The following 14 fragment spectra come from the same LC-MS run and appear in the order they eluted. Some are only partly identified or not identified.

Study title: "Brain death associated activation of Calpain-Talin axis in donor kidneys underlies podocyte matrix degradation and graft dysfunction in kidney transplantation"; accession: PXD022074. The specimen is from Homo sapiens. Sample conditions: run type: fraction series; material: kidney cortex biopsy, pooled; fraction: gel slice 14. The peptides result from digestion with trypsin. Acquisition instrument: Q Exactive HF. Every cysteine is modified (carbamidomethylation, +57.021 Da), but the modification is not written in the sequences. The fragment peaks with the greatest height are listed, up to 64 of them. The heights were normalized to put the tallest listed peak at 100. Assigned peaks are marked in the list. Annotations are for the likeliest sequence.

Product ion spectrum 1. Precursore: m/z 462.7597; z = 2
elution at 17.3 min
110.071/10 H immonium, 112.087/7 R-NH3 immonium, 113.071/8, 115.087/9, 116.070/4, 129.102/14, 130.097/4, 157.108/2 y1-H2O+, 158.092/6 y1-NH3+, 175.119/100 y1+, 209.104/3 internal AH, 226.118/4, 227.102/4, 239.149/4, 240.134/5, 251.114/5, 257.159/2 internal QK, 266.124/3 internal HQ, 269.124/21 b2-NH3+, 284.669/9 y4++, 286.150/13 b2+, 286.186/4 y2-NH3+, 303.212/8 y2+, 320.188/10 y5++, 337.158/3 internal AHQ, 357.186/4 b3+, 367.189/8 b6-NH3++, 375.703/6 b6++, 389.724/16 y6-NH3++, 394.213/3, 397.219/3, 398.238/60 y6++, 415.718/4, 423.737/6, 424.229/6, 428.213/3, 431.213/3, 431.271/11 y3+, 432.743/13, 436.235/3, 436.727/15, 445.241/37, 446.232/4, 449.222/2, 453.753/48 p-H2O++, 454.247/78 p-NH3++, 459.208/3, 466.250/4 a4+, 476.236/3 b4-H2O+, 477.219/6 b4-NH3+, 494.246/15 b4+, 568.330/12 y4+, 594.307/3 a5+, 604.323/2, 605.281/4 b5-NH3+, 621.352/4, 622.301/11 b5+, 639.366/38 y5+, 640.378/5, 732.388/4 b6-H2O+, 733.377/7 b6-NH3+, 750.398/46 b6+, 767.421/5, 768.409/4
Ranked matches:
#1 ERAHQKR (confident)

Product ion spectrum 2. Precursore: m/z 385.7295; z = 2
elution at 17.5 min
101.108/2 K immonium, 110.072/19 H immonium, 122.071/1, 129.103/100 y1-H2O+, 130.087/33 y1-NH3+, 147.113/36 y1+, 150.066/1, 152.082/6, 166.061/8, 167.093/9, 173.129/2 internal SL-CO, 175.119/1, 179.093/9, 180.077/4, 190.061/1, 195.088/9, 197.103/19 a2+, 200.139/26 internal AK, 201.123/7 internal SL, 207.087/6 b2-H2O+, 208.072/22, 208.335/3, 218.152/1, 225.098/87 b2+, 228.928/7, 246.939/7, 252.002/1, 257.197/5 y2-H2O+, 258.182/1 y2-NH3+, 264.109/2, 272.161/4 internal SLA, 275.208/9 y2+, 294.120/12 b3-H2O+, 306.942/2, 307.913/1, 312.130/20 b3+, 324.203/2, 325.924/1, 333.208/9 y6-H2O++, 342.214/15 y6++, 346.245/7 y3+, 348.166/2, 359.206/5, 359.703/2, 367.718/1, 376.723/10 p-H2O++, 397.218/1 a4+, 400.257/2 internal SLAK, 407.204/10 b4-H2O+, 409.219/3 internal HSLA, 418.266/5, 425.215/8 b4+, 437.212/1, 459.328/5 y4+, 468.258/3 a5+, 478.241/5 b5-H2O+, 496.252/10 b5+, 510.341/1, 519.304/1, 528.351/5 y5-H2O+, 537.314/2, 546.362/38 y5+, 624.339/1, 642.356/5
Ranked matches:
#1 SHSLAKK (confident)

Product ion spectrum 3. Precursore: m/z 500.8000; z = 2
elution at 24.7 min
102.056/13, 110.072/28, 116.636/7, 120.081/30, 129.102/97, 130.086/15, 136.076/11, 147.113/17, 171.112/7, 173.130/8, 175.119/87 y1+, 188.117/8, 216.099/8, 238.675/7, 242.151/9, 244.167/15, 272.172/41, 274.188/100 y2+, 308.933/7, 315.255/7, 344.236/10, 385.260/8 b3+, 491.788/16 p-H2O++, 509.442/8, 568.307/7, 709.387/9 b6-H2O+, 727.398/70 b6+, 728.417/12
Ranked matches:
#1 KKQQDVVR (leaning)

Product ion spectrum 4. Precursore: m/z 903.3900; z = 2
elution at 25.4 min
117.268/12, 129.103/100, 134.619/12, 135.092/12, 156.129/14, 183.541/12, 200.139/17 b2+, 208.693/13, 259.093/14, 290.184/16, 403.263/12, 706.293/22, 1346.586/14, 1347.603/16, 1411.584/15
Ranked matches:
#1 KADEQMESMTYSTER (tentative)

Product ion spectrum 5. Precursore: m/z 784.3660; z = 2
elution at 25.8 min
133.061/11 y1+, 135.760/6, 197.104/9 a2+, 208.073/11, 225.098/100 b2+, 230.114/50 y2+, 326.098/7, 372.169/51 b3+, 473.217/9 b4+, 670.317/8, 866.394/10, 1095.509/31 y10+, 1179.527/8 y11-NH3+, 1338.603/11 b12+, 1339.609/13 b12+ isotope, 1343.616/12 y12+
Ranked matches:
#1 SHFTPNSRNPAEPN (fairly confident)

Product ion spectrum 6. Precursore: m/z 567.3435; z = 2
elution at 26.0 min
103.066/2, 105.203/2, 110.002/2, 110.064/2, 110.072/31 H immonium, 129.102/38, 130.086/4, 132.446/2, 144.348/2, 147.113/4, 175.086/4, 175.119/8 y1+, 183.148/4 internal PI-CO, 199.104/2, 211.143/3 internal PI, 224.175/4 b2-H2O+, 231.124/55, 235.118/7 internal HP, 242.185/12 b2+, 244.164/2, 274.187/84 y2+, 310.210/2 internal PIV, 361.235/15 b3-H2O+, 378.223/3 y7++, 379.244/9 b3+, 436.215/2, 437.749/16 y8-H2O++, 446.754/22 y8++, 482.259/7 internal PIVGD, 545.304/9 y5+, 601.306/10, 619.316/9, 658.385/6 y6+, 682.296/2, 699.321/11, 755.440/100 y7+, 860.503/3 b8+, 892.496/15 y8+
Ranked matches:
#1 IKHPIVGDVR (confident)

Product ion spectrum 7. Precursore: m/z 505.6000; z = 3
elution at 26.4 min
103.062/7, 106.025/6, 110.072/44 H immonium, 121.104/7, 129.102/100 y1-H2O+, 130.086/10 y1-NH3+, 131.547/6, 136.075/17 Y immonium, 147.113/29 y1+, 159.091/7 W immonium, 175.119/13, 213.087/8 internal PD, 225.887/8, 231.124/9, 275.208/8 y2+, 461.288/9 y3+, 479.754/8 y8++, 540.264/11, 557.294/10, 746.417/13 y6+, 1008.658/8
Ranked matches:
#1 KHQYPDGEVWKK (fairly confident)

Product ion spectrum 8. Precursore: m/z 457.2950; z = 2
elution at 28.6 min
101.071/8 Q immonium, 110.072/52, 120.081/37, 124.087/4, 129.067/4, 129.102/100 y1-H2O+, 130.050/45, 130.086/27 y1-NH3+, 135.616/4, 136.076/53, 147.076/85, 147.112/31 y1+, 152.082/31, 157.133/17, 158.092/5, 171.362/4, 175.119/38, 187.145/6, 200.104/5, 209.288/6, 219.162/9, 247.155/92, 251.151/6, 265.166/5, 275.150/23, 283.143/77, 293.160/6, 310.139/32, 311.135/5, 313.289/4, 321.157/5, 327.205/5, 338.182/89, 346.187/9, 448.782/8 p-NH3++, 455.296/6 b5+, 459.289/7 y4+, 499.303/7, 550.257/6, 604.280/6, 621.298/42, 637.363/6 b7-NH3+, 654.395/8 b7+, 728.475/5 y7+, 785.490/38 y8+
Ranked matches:
#1 KGGVLAQIK (fairly confident)

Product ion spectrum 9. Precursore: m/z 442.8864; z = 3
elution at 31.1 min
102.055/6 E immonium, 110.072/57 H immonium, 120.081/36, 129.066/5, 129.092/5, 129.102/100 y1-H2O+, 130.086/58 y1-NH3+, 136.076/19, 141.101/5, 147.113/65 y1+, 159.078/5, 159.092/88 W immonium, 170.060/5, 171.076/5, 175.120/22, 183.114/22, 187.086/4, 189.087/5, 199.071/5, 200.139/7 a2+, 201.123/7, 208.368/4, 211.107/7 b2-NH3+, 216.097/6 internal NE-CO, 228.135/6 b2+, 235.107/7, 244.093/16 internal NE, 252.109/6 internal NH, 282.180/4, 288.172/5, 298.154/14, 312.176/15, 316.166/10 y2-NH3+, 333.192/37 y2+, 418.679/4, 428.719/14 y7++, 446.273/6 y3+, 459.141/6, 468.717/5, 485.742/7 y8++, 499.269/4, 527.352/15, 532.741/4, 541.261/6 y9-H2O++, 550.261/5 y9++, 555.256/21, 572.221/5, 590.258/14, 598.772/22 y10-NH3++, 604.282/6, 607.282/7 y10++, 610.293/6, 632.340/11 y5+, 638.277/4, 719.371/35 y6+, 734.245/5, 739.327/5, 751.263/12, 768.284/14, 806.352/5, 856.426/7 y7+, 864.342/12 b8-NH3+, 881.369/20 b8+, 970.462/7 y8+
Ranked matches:
#1 LNENHSGELWK (confident)

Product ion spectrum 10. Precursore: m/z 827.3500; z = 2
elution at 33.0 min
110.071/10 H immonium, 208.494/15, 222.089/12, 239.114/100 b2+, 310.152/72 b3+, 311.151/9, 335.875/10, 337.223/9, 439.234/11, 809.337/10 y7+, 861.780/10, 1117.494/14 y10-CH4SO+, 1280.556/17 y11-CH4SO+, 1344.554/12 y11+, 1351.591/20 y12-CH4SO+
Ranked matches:
#1 THAYGWESEAAM[+15.9949]ER (tentative)

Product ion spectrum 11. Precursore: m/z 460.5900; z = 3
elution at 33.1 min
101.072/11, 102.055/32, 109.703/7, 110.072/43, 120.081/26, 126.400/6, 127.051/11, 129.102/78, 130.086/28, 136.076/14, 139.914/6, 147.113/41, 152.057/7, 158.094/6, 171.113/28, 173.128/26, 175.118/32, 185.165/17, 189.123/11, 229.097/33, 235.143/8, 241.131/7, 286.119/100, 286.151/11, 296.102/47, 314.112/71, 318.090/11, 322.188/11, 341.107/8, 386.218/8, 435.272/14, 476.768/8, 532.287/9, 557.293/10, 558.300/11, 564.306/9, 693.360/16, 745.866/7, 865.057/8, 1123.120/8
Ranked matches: not identified

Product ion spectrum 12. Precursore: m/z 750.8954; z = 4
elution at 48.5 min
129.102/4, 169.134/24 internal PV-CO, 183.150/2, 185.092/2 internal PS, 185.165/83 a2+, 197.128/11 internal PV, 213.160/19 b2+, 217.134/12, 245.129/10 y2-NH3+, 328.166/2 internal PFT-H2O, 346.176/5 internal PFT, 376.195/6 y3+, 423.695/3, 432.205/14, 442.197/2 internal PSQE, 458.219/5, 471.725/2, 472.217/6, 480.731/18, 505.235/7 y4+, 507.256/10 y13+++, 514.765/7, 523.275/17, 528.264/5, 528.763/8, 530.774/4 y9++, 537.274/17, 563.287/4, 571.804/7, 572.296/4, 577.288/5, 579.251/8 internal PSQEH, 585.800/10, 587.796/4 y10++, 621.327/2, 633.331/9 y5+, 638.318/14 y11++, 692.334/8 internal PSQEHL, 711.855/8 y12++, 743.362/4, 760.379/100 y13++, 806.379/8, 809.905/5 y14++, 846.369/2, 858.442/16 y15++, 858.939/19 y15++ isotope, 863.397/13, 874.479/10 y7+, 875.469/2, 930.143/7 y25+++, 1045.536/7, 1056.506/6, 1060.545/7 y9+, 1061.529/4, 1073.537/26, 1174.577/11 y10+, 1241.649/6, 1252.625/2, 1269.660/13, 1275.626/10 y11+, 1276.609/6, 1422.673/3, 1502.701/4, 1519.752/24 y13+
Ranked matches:
#1 VIPSQEHLNGPLPVPFTNGEIQKENSR (fairly confident)

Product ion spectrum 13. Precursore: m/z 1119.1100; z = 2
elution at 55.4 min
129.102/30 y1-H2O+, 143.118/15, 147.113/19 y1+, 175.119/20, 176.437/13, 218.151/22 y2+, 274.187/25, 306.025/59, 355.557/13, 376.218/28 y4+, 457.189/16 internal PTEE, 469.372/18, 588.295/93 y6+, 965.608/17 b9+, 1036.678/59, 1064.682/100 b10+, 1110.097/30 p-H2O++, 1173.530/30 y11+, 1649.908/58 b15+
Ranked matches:
#1 TLSLRPLLAVPTEEEPDSAAK (fairly confident)

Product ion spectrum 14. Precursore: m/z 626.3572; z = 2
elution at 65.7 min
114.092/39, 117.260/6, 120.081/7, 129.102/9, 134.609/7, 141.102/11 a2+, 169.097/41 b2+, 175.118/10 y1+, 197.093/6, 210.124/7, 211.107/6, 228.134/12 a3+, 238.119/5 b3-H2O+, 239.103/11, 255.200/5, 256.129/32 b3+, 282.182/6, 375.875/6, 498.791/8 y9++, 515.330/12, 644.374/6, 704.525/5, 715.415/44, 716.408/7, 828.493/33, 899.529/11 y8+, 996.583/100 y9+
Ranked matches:
#1 APSPVKPASLER (fairly confident)